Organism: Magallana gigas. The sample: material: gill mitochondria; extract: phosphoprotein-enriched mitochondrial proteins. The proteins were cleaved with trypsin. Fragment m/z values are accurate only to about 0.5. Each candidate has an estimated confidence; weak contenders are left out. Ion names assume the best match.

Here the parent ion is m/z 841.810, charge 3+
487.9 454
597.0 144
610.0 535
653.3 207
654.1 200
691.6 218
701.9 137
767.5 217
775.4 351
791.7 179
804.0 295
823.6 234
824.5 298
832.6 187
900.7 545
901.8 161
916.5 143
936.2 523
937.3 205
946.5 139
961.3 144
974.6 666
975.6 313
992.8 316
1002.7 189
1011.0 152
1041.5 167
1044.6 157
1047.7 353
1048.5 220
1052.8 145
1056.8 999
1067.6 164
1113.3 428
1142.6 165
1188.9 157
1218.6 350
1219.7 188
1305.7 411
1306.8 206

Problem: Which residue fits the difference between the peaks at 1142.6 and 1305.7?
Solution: The distance between the peaks is 163.1, which fits the residue mass of tyrosine (Y), 163.1.

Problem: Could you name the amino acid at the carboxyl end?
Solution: Lysine (K)

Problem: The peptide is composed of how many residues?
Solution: 22 amino acid residues.

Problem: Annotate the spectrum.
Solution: 487.9 y8 2+, 610.0 y10 2+, 653.3 b6 or b12 2+, 691.6 y11 2+, 701.9 b13 2+, 775.4 b14 2+, 900.7 y15 2+, 936.2 y16 2+, 946.5 b17 2+, 974.6 y8, 975.6 y8 M+1, 992.8 y17 2+, 1002.7 b18 2+, 1056.8 y18 2+, 1113.3 y19 2+, 1142.6 b11, 1218.6 y10, 1219.7 y10 M+1, 1305.7 b12, 1306.8 b12 M+1

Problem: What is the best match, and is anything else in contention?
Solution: ANLIQIAPHLAYPFPIMLPIYK (prob. 0.99)

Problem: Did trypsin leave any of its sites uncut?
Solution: Missed cleavages: none.

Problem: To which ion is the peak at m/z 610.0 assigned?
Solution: That's y10 2+ at m/z 610.0, in other words the last 10 residues (PFPIMLPIYK), charge 2+.